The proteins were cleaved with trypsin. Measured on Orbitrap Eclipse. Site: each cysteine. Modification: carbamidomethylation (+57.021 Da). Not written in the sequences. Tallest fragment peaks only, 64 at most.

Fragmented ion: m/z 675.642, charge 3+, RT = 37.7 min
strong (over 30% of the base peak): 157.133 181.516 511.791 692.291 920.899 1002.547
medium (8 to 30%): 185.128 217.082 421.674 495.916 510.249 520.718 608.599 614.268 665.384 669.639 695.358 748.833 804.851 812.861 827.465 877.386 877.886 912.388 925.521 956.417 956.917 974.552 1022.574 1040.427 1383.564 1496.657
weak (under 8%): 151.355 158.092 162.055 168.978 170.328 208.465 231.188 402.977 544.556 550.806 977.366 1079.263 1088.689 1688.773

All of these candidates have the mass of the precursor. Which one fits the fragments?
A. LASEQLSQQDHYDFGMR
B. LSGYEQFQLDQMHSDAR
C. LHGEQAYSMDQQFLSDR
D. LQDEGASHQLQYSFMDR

LASEQLSQQDHYDFGMR, choice A. b and y ion matches: 12 for A, 1 for B, 1 for C and 2 for D.

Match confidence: 99%
Peak assignments:
920.899,y15++
157.133,a2
692.291,y11++
748.833,y12++
669.639,precursor-H2O+++
510.249,y4
956.917,y16++ M+1
877.886,y14++ M+1
185.128,b2
912.388,y15-NH3++
877.386,y14++
956.417,y16++
614.268,y15+++
1040.427,y8
812.861,y13++
1383.564,y11
217.082,SE internal
520.718,y8++
1496.657,y12
158.092,y1-NH3